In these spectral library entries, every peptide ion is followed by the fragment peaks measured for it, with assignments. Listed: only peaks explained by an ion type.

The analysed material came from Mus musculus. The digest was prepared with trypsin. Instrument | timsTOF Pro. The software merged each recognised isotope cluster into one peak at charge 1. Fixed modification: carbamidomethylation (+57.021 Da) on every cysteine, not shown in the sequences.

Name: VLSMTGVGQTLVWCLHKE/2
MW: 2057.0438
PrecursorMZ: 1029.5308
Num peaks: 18
413.219 5 y3
532.271 2 b5
589.307 3 b6
660.377 2 a7
670.354 4 b7-18
686.330 3 y5
688.367 3 b7
745.392 2 b8
814.420 3 y14^2
872.408 11 y6
974.486 5 b10
1070.572 2 b11-17
1084.556 5 y8
1087.568 2 b11
1185.632 4 y9
1526.765 6 y13
1845.916 12 y16
2058.048 100 p
Certainty: 0.99